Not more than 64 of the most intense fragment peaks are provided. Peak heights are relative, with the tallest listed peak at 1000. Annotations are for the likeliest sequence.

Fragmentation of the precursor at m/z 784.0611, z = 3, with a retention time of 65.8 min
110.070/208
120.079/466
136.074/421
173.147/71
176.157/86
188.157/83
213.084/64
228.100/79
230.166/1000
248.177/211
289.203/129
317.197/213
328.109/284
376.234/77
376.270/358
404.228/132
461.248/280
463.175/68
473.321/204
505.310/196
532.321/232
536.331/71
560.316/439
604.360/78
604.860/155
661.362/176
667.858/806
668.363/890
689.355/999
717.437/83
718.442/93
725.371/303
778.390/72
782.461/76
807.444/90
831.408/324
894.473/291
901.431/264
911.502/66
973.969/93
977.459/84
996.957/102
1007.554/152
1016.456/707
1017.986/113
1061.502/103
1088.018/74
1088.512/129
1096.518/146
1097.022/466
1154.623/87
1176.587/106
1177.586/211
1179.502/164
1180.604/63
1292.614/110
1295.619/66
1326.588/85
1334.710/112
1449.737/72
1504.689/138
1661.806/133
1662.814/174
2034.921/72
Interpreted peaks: y1 +K[+229.1629] at 376.27, y2 +E at 505.31, y5 +SRY at 911.50, y8 +YFL at 1334.71, y8++ at 667.86, y9 +D at 1449.74, y9++ at 725.37, y11 +PD at 1661.81, y11++ at 831.41, y14++ +GVE at 973.97, b1 +[+229.1629]-S at 317.20, b2 +S at 404.23, b3 +G at 461.25, b4 +V at 560.32, b5 +E at 689.36, b7 +PD at 901.43, b8 +D at 1016.46, b10 +YF at 1326.59, y4-NH3 at 807.44, y5-NH3 at 894.47, y6-NH3 at 1007.55, y7-NH3 at 1154.62, a1 at 289.20, a2 at 376.23, a4 at 532.32, a5 at 661.36, p-NH3+++ at 778.39, internal-PD at 213.08, internal-PDD at 328.11, Imm-F at 120.08, Imm-Y at 136.07, whole tag at 230.17, y8++ isotope at 668.36, y11 isotope at 1662.81
Assignment: [+229.1629]-SSGVEPDDYFLSRYEK[+229.1629] - 0.99
Calculated mass: 2349.1894 Da
Mass error: -11.9 ppm
Bond coverage: 11 of 15
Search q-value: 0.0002
Observed mass: 2349.161 Da

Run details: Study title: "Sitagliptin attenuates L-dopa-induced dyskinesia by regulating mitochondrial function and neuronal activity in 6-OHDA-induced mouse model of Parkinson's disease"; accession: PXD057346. Origin (species): Mus musculus. Experimental condition: run type: fraction series; material: striatum; mixed conditions: vehicle + L-dopa and sitagliptin + L-dopa; fraction: fraction 05. Proteins were cut into peptides with trypsin. These are HCD spectra acquired on Orbitrap Exploris 240.